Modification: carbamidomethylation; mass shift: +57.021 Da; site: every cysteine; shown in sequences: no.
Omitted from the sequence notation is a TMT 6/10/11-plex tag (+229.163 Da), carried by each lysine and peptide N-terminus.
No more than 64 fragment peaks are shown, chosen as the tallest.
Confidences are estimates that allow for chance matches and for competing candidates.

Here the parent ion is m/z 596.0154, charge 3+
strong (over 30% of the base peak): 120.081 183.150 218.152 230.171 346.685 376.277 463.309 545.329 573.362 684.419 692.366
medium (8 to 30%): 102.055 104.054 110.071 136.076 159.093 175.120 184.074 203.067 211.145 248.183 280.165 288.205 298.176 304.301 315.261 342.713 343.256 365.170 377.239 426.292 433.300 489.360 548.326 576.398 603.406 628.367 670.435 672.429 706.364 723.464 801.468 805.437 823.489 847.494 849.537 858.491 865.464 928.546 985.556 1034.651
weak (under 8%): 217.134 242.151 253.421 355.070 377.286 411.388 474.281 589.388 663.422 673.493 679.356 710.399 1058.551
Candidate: PVFVEGPFPLWLR - very strong, 99%
Chemical formula: C87[13C]4H133N18[15N]O18 | Precursor error: +3.5 ppm | Explained intensity: 25% | Backbone bonds with an ion: 9 of 12 | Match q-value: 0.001 | From protein: Evolutionarily conserved signaling intermediate in Toll pathway, mitochondrial (Ecsit, Q5XIC2) | Protein positions: 283-295 | Species: Rattus norvegicus | Precursor neutral mass: 1785.024 Da | Order not fixed by the main ion series: P1-V2, P7-F8, P9-L10
Matched peaks:
E immonium: 102.055
F immonium: 120.081
W immonium: 159.093
y1: 175.120
whole tag: 230.171
y2: 288.205
y5++: 342.713
b2: 426.292
y3: 474.281
b3: 573.362
b4: 672.429
y5: 684.419
b5: 801.468
b6: 858.491
y7: 928.546
y8: 985.556

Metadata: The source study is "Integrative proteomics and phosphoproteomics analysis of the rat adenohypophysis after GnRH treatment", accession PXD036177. The sample was taken from Rattus norvegicus. Conditions of this sample: material: adenohypophysis; multiplexed conditions: negative control and GnRH (gonadorelin) treated. The enzyme used for digestion was trypsin. Spectra were acquired by HCD fragmentation; the instrument was Q Exactive HF.